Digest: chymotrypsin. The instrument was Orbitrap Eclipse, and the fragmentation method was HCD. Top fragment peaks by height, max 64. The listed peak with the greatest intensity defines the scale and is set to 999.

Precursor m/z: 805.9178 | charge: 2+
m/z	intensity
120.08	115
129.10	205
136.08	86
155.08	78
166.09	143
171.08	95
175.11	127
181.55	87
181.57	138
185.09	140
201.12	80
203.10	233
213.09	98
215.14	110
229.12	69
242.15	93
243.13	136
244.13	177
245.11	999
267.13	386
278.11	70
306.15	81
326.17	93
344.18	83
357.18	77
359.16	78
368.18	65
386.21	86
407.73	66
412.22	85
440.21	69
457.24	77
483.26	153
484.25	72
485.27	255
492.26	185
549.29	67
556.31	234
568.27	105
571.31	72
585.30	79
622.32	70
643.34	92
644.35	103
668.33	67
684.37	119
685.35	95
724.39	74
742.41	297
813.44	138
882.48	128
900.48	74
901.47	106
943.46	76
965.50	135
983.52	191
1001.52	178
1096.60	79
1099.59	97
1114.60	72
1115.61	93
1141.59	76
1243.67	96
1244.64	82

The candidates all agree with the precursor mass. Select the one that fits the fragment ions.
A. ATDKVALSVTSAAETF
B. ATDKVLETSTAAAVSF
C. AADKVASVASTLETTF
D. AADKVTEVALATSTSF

C, AADKVASVASTLETTF.

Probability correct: 0.99
Peak labels: [(166.09, "y1 +F"), (267.13, "y2 +T"), (368.18, "y3 +T"), (386.21, "b4"), (485.27, "b5 +V"), (556.31, "b6 +A"), (643.34, "b7 +S"), (742.41, "b8 +V"), (813.44, "b9 +A"), (900.48, "b10 +S"), (1001.52, "b11 +T"), (1114.60, "b12 +L"), (622.32, "b13²⁺ +E"), (724.39, "b8-H2O"), (882.48, "b10-H2O"), (983.52, "b11-H2O"), (492.26, "b11-H2O²⁺"), (1096.60, "b12-H2O"), (549.29, "b12-NH3²⁺"), (326.17, "int. TLE-H2O"), (344.18, "int. TLE"), (120.08, "imm(F)"), (1115.61, "b12 isotope")]